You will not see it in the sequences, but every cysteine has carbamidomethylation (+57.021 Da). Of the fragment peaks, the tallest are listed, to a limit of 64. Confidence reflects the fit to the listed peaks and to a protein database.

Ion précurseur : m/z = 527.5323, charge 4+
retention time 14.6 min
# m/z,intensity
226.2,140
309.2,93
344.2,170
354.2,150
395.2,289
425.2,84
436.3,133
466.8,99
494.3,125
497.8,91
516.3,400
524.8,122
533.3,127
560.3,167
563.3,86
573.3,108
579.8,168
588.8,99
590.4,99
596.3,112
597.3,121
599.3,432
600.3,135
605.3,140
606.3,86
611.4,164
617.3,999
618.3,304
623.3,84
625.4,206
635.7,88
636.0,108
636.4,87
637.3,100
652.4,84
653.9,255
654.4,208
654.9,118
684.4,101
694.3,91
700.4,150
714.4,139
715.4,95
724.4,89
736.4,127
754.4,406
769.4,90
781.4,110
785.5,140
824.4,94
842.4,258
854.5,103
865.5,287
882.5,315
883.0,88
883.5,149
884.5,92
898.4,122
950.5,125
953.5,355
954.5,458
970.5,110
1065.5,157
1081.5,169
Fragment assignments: 625.4 -> y5, 754.4 -> y6 +E, 882.5 -> y7 +Q, 953.5 -> y8 +A, 1081.5 -> y9 +Q, 605.3 -> y10 2+ +Q, 653.9 -> y11 2+ +P, 854.5 -> y15 2+, 883.0 -> y16 2+ +G, 700.4 -> b8, 898.4 -> b10 +TP, 736.4 -> y6-H2O, 865.5 -> y7-NH3, 611.4 -> b7-H2O
Top hit: AIGTGKTATPQQAQEVHEKL
Assignment confidence: confident, 99%
PTMs: none
Chemical formula: C90H151N27O31
Calculated monoisotopic mass: 2106.1069 Da
Matched intensity: 26%
Cleavages seen: 10 of 19
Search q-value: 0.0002

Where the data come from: The sample was sourced from Homo sapiens. Sample details: material: neural retina; clinical group: healthy (no visual impairment). Digested with chymotrypsin. Data acquired on timsTOF Pro 2. Fragment masses are of low resolution, good to about 0.5 m/z.